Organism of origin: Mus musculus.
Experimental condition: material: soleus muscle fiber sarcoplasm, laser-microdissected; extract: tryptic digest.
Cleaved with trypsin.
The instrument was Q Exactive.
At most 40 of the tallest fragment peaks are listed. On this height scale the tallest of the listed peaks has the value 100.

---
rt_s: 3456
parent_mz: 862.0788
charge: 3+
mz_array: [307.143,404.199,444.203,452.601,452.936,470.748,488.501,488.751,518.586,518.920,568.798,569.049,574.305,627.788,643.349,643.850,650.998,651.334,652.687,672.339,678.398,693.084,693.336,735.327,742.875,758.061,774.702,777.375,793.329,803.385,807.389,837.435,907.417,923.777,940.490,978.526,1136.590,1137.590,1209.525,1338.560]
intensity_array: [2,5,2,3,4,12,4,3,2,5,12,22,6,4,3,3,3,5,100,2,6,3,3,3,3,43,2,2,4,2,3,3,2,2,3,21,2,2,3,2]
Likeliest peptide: NFHASIHILNVESTDIGEYHC[+57.0215]K (0.90)
Modifications: carbamidomethylation on C21; Share of listed intensity explained: 9%; Backbone bonds with an ion: 7 of 21; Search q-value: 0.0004; Taxon: Mus musculus; Residues the ladder does not order: N1-H7, I8-N10, S13-I16, G17-Y19, C21-K22
Annotated peaks:
307.143: y2
404.199: b7 2+
444.203: y3
574.305: b10 2+
793.329: y6
807.389: b7
1209.525: y10
1338.560: y11